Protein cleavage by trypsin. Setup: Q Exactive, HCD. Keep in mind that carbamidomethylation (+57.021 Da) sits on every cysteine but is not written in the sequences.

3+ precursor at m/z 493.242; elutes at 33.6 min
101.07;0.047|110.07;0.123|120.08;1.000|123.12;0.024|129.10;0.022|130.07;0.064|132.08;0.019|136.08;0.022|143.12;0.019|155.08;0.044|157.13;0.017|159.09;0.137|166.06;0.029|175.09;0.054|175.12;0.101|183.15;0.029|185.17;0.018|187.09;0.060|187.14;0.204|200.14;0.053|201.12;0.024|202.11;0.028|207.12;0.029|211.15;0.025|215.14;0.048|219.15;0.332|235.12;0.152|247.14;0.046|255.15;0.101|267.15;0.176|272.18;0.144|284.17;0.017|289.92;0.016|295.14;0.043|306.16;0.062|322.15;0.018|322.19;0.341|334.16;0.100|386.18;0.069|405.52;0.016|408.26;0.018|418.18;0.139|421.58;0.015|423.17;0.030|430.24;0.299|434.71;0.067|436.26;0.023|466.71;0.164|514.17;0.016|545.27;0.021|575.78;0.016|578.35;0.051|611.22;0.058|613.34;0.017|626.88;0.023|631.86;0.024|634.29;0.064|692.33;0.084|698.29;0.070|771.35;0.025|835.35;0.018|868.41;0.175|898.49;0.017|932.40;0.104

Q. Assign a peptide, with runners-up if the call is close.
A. VFWLPHNM(ox)DFR [99%]

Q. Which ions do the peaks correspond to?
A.
110.07 Imm-H
120.08 Imm-F
159.09 Imm-W
175.12 y1
183.15 internal-LP-CO
207.12 internal-PH-CO
211.15 internal-LP
219.15 a2
235.12 internal-PH
247.14 b2
306.16 internal-FW-CO
322.19 y2
334.16 internal-FW
386.18 y6-CH4SO 2+
418.18 y6 2+
434.71 y7-CH4SO 2+
466.71 y7 2+
514.17 internal-HNM(ox)D
611.22 internal-PHNM(ox)D
634.29 y5-CH4SO
698.29 y5
771.35 y6-CH4SO
835.35 y6
868.41 y7-CH4SO
932.40 y7

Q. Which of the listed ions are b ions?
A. b2.

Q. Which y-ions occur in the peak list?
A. y1, y2, y5, y6 and y7.

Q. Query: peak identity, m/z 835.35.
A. m/z: 835.35 | Ion: y6 | Description: the last 6 residues (HNMDFR), charge 1+